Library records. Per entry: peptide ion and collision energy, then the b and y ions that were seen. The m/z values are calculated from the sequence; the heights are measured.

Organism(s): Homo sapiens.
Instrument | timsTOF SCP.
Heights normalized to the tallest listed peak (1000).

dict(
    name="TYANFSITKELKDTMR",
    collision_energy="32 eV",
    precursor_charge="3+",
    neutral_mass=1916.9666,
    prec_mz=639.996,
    msms=[(265.118, 652, "b2"), (407.207, 435, "y3"), (446.731, 449, "y7 2+"), (522.234, 239, "y4"), (561.303, 406, "y9 2+"), (617.845, 1000, "y10 2+"), (650.329, 413, "y5"), (661.361, 370, "y11 2+"), (734.895, 572, "y12 2+"), (763.413, 167, "y6"), (797.383, 130, "b7"), (827.435, 377, "y14 2+"), (892.456, 319, "y7"), (1020.551, 341, "y8")]
)

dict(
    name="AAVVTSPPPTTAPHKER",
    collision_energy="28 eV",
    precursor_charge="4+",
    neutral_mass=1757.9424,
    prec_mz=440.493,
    msms=[(242.150, 512, "b3"), (432.257, 395, "y3"), (470.254, 488, "y8 2+"), (518.780, 550, "y9 2+"), (569.315, 1000, "y4"), (615.833, 364, "y11 2+"), (666.368, 628, "y5"), (737.405, 527, "y6"), (838.453, 333, "y7"), (939.501, 109, "y8")]
)

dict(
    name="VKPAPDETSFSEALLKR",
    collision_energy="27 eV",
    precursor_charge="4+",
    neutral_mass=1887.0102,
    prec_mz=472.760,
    msms=[(325.223, 284, "b3"), (365.235, 328, "y6 2+"), (408.751, 761, "y7 2+"), (416.298, 587, "y3"), (482.285, 393, "y8 2+"), (493.313, 289, "b5"), (525.801, 413, "y9 2+"), (529.382, 279, "y4"), (600.419, 1000, "y5"), (608.340, 139, "b6"), (729.462, 328, "y6"), (816.494, 378, "y7"), (838.430, 169, "b8")]
)

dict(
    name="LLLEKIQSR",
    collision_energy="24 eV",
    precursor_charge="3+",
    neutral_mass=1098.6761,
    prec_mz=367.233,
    msms=[(262.151, 212, "y2"), (316.198, 690, "y5 2+"), (380.719, 672, "y6 2+"), (390.210, 540, "y3"), (437.261, 726, "y7 2+"), (503.294, 1000, "y4"), (631.389, 690, "y5"), (760.431, 442, "y6")]
)

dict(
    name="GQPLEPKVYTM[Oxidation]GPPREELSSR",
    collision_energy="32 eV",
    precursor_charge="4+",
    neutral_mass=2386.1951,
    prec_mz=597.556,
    msms=[(283.140, 726, "b3"), (349.183, 336, "y3"), (425.245, 168, "b8 2+"), (462.267, 796, "y4"), (525.267, 416, "b5"), (535.783, 628, "y9 2+"), (564.294, 956, "y10 2+"), (591.310, 195, "y5"), (622.320, 858, "b6"), (637.812, 593, "y11 2+"), (659.329, 159, "b12 2+"), (688.335, 265, "y12 2+"), (750.414, 1000, "b7"), (819.401, 416, "y14 2+"), (883.449, 770, "y15 2+"), (898.954, 540, "b16 2+"), (931.975, 531, "y16 2+"), (963.475, 292, "b17 2+")]
)

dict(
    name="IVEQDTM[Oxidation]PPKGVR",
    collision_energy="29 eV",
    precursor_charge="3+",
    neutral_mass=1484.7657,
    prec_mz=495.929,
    msms=[(274.187, 336, "y2"), (327.208, 827, "y6 2+"), (331.209, 1000, "y3"), (451.250, 481, "y8 2+"), (459.304, 336, "y4"), (470.261, 442, "b4"), (508.763, 885, "y9 2+"), (556.357, 461, "y5"), (572.793, 106, "y10 2+"), (637.314, 817, "y11 2+"), (653.409, 327, "y6"), (686.848, 519, "y12 2+"), (800.445, 510, "y7"), (901.492, 365, "y8")]
)

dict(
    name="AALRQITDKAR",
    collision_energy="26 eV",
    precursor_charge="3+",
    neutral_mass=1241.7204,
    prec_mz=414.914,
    msms=[(374.251, 888, "y3"), (412.267, 798, "b4"), (489.278, 494, "y4"), (494.288, 1000, "y8 2+"), (540.325, 112, "b5"), (586.349, 607, "y10 2+"), (590.326, 360, "y5"), (754.457, 989, "b7"), (831.468, 506, "y7"), (869.484, 674, "b8")]
)

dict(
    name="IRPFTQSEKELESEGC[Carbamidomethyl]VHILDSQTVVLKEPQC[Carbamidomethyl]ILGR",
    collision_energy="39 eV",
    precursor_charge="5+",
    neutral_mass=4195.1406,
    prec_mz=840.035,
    msms=[(270.192, 691, "b2"), (345.224, 209, "y3"), (372.214, 245, "b6 2+"), (458.309, 345, "y4"), (486.750, 555, "y8 2+"), (550.798, 882, "y9 2+"), (607.340, 1000, "y10 2+"), (608.820, 782, "b10 2+"), (615.361, 327, "b5"), (618.339, 427, "y5"), (656.874, 573, "y11 2+"), (665.362, 836, "b11 2+"), (706.408, 563, "y12 2+"), (743.420, 482, "b6"), (746.398, 873, "y6"), (773.399, 536, "b13 2+"), (820.961, 536, "y14 2+"), (843.451, 646, "y7"), (864.477, 746, "y15 2+"), (921.991, 209, "y16 2+"), (946.446, 255, "b16 2+"), (972.493, 191, "y8"), (995.981, 482, "b17 2+"), (1100.588, 91, "y9"), (1121.052, 427, "b19 2+"), (1213.672, 91, "y10")]
)

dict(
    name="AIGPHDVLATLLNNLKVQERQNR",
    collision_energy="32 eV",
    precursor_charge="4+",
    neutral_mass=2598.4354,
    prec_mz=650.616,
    msms=[(289.162, 465, "y2"), (339.203, 733, "b4"), (417.220, 505, "y3"), (437.743, 802, "b9 2+"), (465.249, 535, "y7 2+"), (476.262, 525, "b5"), (529.297, 535, "y8 2+"), (573.322, 337, "y4"), (585.839, 446, "y9 2+"), (591.289, 198, "b6"), (642.860, 940, "y10 2+"), (658.372, 535, "b13 2+"), (690.357, 456, "b7"), (699.882, 574, "y11 2+"), (715.394, 762, "b14 2+"), (756.424, 703, "y12 2+"), (771.936, 1000, "b15 2+"), (803.441, 386, "b8"), (863.490, 416, "y14 2+"), (874.478, 426, "b9"), (885.517, 574, "b17 2+"), (899.008, 891, "y15 2+"), (975.526, 653, "b10"), (1057.586, 634, "y8")]
)

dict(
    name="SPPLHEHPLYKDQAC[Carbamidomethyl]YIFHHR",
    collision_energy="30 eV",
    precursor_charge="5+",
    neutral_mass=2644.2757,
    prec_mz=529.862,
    msms=[(225.122, 276, "y3 2+"), (298.656, 229, "y4 2+"), (312.178, 305, "y2"), (355.198, 395, "y5 2+"), (449.237, 586, "y3"), (516.745, 157, "y7 2+"), (586.298, 176, "b10 2+"), (596.305, 1000, "y4"), (650.346, 414, "b11 2+"), (709.389, 252, "y5"), (807.407, 143, "b14 2+"), (872.453, 252, "y6"), (887.422, 114, "b15 2+"), (895.442, 43, "b8"), (1103.520, 109, "y8")]
)